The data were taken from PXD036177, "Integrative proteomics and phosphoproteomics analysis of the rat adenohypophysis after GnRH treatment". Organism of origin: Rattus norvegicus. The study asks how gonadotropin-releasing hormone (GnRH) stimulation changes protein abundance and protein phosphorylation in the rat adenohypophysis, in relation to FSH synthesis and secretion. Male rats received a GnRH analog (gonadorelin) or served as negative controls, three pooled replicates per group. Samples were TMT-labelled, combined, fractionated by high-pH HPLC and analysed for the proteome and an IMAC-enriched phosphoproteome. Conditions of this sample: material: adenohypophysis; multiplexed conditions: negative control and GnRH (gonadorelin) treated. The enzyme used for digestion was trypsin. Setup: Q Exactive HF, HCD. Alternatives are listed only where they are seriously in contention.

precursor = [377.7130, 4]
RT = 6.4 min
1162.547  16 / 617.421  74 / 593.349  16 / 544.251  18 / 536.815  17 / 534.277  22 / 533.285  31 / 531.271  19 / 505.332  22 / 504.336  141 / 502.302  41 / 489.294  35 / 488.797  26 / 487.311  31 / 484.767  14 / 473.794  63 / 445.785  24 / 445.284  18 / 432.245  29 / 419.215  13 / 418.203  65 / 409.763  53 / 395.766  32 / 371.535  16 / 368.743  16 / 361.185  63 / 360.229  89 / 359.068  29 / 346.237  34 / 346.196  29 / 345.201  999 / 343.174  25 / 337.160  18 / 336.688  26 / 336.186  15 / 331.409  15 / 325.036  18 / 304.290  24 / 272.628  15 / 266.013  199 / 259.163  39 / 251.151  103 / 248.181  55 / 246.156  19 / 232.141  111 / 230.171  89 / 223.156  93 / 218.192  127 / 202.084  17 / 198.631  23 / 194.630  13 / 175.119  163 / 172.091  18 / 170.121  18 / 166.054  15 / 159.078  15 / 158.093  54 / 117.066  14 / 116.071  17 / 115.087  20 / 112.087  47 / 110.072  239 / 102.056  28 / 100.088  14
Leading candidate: (+229.16)-RHPVVAGGSGEGR, confident, 99%
Mods: a TMT 6/10/11-plex tag on the N-terminus
Chemical formula: C60[13C]4H107N22[15N]O19
Monoisotopic mass: 1506.8218 Da
Precursor error: +0.7 ppm
Explained intensity: 32%
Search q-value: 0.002
Stretches of unproven order: R1-V4
Peak identities: 102.056 -> immonium E; 110.072 -> immonium H; 112.087 -> immonium R-NH3; 158.093 -> y(1)-NH3; 172.091 -> y(3)-H2O²⁺; 175.119 -> y(1); 202.084 -> int. GGS; 230.171 -> whole tag; 232.141 -> y(2); 272.628 -> y(6)-H2O²⁺; 343.174 -> y(3)-H2O; 360.229 -> b(4)²⁺; 361.185 -> y(3); 409.763 -> b(5)²⁺; 418.203 -> y(4); 445.284 -> b(6)²⁺; 473.794 -> b(7)²⁺; 502.302 -> b(8)²⁺; 536.815 -> b(9)-H2O²⁺; 544.251 -> y(6)-H2O